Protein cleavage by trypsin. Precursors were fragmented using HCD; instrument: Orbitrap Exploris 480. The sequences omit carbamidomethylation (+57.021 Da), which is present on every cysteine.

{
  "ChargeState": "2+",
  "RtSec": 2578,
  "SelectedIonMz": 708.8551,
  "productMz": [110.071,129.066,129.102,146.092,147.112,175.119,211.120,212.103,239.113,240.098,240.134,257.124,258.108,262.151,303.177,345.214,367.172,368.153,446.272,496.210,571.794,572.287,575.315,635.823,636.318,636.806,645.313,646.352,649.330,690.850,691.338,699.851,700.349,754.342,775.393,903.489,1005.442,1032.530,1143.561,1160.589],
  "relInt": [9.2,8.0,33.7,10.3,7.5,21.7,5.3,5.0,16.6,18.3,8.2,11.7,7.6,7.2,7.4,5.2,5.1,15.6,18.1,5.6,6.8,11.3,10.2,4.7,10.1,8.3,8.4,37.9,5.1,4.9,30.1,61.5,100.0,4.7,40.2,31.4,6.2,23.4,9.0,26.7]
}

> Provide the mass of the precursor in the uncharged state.
1415.696 Da, i.e. (m/z − 1.00728) × 2.

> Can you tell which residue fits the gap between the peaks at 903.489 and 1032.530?
The gap equals 129.041 and corresponds to glutamate (E), which has a residue mass of 129.043.

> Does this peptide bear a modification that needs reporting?
Modifications to report: none.

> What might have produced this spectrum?
QQQEKEAEALSR
Match probability: 99%
Also possible: nothing close

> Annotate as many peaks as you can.
y1: 175.12
y2: 262.15
y4: 446.27
y5: 575.32
y6: 646.35
y7: 775.39
y8: 903.49
y9: 1032.53
y10: 1160.59
b2: 257.12
y10-NH3: 1143.56
y10-H2O^2: 571.79
y10-NH3^2: 572.29
y11-H2O^2: 635.82
y11-NH3^2: 636.32
b2-H2O: 239.11
b2-NH3: 240.10
b3-H2O: 367.17
b3-NH3: 368.15
b4-H2O: 496.21
b6-NH3: 754.34
prec-H2O^2: 699.85
prec-NH3^2: 700.35
int(QE): 258.11

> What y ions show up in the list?
y1, y2, y4, y5, y6, y7, y8, y9 and y10.

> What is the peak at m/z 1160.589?
That peak, m/z 1160.589, is y10: the last 10 residues (QEKEAEALSR), charge 1+.

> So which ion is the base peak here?
The ion at m/z 700.349 is prec-NH3^2, corresponding to the whole peptide after loss of ammonia.